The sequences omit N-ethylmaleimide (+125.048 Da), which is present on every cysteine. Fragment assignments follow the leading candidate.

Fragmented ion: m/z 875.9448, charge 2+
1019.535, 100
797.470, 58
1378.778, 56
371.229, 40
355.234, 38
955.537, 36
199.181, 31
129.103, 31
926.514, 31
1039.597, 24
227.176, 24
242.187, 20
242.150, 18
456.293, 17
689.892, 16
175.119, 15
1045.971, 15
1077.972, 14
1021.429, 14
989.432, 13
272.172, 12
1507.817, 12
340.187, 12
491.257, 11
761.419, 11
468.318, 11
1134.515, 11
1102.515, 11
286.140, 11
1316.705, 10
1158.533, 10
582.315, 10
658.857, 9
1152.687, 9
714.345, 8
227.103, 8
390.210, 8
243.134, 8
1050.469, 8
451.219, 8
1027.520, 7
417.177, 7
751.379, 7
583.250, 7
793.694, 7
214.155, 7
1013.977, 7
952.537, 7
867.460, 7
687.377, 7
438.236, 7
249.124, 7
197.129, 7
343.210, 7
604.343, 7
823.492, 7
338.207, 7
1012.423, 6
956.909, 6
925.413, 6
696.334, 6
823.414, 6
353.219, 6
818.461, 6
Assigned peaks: 175.12 is y1 +R | 272.17 is y2 +P | 343.21 is y3 +A | 823.41 is y7 | 1019.54 is y9 +PV | 1316.71 is y12 +PSL | 658.86 is y12^2 | 955.54 is y9-CH4SO | 417.18 is b4-H2O | 714.35 is b7-H2O | 249.12 is a2
Interpretation: EFTGPSLPVSM[+15.9949]VFAPR
Match confidence: fairly high
Modified residues: oxidation on M11; Precursor error: -0.5 ppm; Share of listed intensity explained: 23%; Bonds covered: 6 of 15; Organism: Drosophila melanogaster; Neutral mass: 1749.875 Da
Likely interfering peptide: LLQLLEEM[+15.9949]DVDKECAM[+15.9949]LTTNR, charge 3, m/z 874.75; its peaks: 227.18 is b2 | 355.23 is b3 | 390.21 is y3 | 468.32 is b4 | 491.26 is y4 | 604.34 is y5 | 751.38 is y6 | 1050.47 is y8

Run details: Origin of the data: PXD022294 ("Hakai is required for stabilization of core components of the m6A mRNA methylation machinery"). Origin (species): Drosophila melanogaster. Peptides were produced with trypsin as the protease. These are HCD spectra acquired on Q Exactive Plus.